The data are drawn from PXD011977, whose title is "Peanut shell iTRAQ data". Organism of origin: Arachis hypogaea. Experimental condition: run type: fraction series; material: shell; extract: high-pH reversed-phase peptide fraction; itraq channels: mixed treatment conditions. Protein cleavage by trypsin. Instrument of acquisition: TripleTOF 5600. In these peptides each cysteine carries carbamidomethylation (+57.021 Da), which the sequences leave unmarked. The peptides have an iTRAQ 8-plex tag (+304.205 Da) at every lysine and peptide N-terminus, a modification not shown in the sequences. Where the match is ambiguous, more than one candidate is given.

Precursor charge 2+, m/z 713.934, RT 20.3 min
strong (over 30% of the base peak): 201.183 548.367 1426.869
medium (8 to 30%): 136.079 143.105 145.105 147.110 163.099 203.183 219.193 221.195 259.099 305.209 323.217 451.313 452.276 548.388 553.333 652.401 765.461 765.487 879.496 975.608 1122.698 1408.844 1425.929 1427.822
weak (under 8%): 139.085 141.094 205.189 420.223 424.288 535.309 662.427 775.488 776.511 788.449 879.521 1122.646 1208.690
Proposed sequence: FTVLNPK - very high
Molecular formula: C53[13C]14H111N15[15N]2O16
Matched intensity: 29%
Cleavages seen: 6 of 6
Observed mass: 1425.853 Da
Residues whose order the peaks leave open: none
Matched peaks: 305.209 (cleaved tag); 424.288 (a1); 451.313 (y1); 452.276 (b1); 535.309 (b2-18); 548.367 (y2); 553.333 (b2); 652.401 (b3); 662.427 (y3); 765.487 (b4); 775.488 (y4); 879.521 (b5); 975.608 (y6)